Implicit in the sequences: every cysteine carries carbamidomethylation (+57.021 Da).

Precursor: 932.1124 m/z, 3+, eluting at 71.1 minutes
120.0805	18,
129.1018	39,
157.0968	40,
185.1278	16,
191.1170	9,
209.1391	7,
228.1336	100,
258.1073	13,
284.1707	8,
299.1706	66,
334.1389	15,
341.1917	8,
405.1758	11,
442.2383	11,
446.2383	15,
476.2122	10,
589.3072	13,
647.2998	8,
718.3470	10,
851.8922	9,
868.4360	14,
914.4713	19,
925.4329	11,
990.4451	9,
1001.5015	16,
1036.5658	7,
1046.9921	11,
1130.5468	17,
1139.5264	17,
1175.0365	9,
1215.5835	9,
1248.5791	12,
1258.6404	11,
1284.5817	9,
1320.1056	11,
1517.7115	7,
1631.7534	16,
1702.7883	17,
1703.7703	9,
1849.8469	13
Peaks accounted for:
y2+ 284.1707
y3+ 341.1917
y4+ 442.2383
y5+ 589.3072
y6+ 718.3470
y8+ 914.4713
y9+ 1001.5015
y10+ 1130.5468
y11+ 1258.6404
y14+ 1631.7534
y15+ 1702.7883
y15++ 851.8922
y16+ 1849.8469
y16++ 925.4329
y20++ 1139.5264
y21++ 1175.0365
y22++ 1248.5791
b1+ 157.0968
b2+ 228.1336
b3+ 299.1706
b4+ 446.2383
a1+ 129.1018
AL internal 185.1278
ADA internal 258.1073
FAD internal 334.1389
AFAD internal 405.1758
Imm-F 120.0805
Call: (+43.01)-LAAFADALEFADEEKESPVEFTGHK (confidence 99%)
Precursor error: +0.7 ppm
Share of listed intensity explained: 82%
Protein match: Polynucleotide 5'-hydroxyl-kinase NOL9 (NOL9, Q5SY16)
Precursor neutral mass: 2793.315 Da
Residues the ladder does not order: D6-E9, D12-E14, P18-V19, H24-K25

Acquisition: The sample was taken from Homo sapiens. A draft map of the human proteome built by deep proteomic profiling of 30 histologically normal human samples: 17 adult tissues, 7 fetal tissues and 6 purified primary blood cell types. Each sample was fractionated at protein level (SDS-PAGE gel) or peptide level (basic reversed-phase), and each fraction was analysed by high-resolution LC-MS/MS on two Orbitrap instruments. The sample: clinical group: histologically normal; time: fetal; material: testis; extract: basic reversed-phase peptide fractionation; method: basic reversed-phase fractionation, LTQ Orbitrap Elite; fraction: 04. Digest: trypsin. Acquired with HCD fragmentation.